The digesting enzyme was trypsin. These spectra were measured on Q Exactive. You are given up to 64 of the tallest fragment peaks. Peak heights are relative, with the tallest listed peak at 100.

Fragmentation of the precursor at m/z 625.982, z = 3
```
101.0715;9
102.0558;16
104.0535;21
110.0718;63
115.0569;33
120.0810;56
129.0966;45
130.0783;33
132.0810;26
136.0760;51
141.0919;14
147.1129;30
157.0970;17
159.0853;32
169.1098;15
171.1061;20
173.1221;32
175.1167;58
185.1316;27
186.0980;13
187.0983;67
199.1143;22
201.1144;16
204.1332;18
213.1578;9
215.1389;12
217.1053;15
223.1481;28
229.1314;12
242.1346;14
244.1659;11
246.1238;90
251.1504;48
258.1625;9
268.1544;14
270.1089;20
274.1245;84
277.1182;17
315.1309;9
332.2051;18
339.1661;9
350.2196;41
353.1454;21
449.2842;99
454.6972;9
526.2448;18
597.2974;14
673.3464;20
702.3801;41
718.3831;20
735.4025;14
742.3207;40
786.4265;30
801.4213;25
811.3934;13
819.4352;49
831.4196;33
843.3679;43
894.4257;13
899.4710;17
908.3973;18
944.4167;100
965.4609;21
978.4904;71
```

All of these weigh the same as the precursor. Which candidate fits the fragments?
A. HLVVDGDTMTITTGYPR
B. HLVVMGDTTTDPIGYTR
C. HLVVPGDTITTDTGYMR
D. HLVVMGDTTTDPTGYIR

The answer is C. b and y ions with a match: 4 for A, 4 for B, 10 for C and 4 for D.

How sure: 99%
Matched peaks: immonium M at 104.0535, immonium H at 110.0718, immonium Y at 136.0760, y1 at 175.1167, b2 at 251.1504, internal PGD at 270.1089, b3-H2O at 332.2051, b3 at 350.2196, b4 at 449.2842, y4 at 526.2448, b7 at 718.3831, y6 at 742.3207, b8-H2O at 801.4213, b8 at 819.4352, y7 at 843.3679, y8 at 944.4167